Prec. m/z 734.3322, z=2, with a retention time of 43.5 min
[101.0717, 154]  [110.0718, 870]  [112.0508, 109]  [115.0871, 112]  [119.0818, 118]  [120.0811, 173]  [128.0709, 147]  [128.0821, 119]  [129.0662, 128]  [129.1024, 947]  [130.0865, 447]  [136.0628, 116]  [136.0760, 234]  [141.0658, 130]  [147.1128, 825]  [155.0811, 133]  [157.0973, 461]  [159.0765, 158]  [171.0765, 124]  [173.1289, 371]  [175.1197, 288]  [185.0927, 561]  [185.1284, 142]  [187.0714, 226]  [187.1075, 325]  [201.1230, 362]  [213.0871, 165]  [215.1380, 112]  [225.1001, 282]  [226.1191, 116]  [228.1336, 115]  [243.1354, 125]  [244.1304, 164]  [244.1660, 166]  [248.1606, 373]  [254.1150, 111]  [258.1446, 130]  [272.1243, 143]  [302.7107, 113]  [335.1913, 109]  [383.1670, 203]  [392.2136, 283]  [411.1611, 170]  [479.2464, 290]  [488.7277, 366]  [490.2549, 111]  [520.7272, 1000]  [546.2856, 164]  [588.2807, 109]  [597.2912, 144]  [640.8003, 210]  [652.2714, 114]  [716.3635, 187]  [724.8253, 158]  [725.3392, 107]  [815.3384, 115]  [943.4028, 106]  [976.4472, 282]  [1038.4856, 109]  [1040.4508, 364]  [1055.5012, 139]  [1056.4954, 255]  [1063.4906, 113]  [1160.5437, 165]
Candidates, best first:
1. GVSPSPGAYNDTM(ox)R (0.99)
PTMs: oxidation on M13
Chemical formula: C60H94N18O23S
Monoisotopic mass: 1466.6460 Da
Explained intensity: 33%
Bond coverage: 7 of 13
Protein's organism: Caenorhabditis elegans
Neutral mass: 1466.650 Da
Fragment ions: {"129.1024": "a2", "136.0760": "Y immonium", "157.0973": "b2", "175.1197": "y1", "226.1191": "b3-H2O", "244.1304": "b3", "254.1150": "int SPS-H2O", "272.1243": "int SPS", "488.7277": "y9-CH4SO(2+)", "520.7272": "y9(2+)", "652.2714": "y5", "815.3384": "y6", "943.4028": "y8", "976.4472": "y9-CH4SO", "1040.4508": "y9", "1063.4906": "y10-CH4SO", "1160.5437": "y11-CH4SO"}

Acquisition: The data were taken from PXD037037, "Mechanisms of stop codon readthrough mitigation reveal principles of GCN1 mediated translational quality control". Species in the dataset: Caenorhabditis elegans and Homo sapiens. Proteins were digested with trypsin. Fragmentation by HCD; spectra measured on Q Exactive HF.